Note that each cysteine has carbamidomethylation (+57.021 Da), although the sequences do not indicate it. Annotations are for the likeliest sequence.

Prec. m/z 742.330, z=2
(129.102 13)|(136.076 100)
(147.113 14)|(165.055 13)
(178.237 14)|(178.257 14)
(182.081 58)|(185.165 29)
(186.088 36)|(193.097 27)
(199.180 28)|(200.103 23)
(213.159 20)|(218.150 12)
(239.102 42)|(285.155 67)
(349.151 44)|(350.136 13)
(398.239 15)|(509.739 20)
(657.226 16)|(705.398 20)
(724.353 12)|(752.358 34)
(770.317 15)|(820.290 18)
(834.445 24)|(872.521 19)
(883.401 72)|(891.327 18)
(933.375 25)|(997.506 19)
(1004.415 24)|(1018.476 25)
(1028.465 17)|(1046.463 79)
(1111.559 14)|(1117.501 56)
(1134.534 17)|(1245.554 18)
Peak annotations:
| m/z | ion |
|---|---|
| 182.081 | y1 +Y |
| 239.102 | y2 +G |
| 752.358 | b7 |
| 883.401 | b8 +M |
| 1046.463 | b9 +Y |
| 1117.501 | b10 +A |
| 1245.554 | b11 +Q |
| 349.151 | y3-H2O |
| 350.136 | y3-NH3 |
| 199.180 | a2 |
| 186.088 | internal-QG |
| 200.103 | internal-AQ |
| 136.076 | Y immonium |
Possible peptides:
1) IIGDHTDMYAQGY (confidence 0.99)
PTMs: none; Calculated monoisotopic mass: 1482.6449 Da; Bonds covered: 6 of 12; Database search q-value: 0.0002; Precursor neutral mass: 1482.645 Da

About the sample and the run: Organism(s): Moorella thermoacetica ATCC 39073. Peptides were produced with trypsin as the protease. Acquisition details: instrument Orbitrap Fusion Lumos, fragmentation HCD.